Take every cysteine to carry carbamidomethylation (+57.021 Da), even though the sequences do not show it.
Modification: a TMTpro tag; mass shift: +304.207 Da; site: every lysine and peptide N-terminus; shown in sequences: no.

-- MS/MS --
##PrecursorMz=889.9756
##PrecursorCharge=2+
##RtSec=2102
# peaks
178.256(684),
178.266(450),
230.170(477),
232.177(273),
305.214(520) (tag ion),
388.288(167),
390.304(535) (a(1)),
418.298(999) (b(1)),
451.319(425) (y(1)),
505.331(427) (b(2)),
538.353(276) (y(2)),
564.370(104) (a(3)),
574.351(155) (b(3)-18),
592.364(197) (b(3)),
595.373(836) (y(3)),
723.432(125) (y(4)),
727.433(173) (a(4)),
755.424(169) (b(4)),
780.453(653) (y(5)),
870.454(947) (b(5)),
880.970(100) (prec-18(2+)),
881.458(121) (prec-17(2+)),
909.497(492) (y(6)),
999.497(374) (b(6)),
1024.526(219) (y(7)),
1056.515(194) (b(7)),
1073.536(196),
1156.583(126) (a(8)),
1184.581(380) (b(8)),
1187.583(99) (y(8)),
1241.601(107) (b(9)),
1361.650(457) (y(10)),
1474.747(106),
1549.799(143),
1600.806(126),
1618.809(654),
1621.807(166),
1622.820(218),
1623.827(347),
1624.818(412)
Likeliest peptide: LSSYDEGQGSK
Chance of being right: 0.99
Modified residues: only the fixed ones
Molecular formula: C64[13C]14H125N15[15N]4O27
Monoisotopic mass: 1777.9343 Da
Precursor mass error: +1.3 ppm
Matched intensity: 68%
Source protein: HIG1 domain family member 1A, mitochondrial (Higd1a, Q9JLR9)
Position in protein: 9-19
Organism: Mus musculus
Order taken from the database: none

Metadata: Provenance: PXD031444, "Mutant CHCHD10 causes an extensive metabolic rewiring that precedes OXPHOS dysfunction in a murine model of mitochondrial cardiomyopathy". organism=Mus musculus. Recorded for this sample: material: heart. Digestion of the proteins employed trypsin. Peptides were fragmented with HCD and the spectra were recorded on Orbitrap Fusion Lumos.